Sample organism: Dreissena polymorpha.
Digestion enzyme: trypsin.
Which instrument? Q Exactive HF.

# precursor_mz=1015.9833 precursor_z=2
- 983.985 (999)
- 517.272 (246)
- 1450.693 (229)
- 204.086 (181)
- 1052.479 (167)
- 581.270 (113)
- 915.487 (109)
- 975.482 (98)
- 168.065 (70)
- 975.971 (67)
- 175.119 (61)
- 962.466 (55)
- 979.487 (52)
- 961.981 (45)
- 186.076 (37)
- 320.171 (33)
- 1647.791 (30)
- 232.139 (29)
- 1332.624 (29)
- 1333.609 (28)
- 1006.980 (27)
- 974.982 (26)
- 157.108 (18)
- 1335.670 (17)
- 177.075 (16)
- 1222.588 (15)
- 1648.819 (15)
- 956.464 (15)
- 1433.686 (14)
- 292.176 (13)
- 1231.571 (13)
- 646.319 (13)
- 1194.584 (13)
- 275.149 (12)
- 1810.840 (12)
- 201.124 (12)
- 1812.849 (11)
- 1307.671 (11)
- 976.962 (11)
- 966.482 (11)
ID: RYPGGSTAFDAVIDGTTM(+15.99)R
Confidence in the match: fairly confident, 90%
Modified residues: oxidation on M18 | Formula: C86H135N25O30S | Theoretical neutral mass: 2029.9527 Da | Share of listed intensity explained: 74% | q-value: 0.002 | Species: Dreissena polymorpha | Residues the ladder does not order: R1-Y2, P3-D10, A11-V12, G15-M18
Peak annotations: 175.12 = y1, 581.27 = y5, 979.49 = y9, 320.17 = b2, 1052.48 = b10, 1222.59 = b12, 1335.67 = b13, 1450.69 = b14, 157.11 = y1-18, 517.27 = y5-64, 915.49 = y9-64, 962.47 = y9-17, 1647.79 = y17-64, 292.18 = a2, 1194.58 = a12, 1307.67 = a13, 983.99 = prec-64^2, 1006.98 = prec-18^2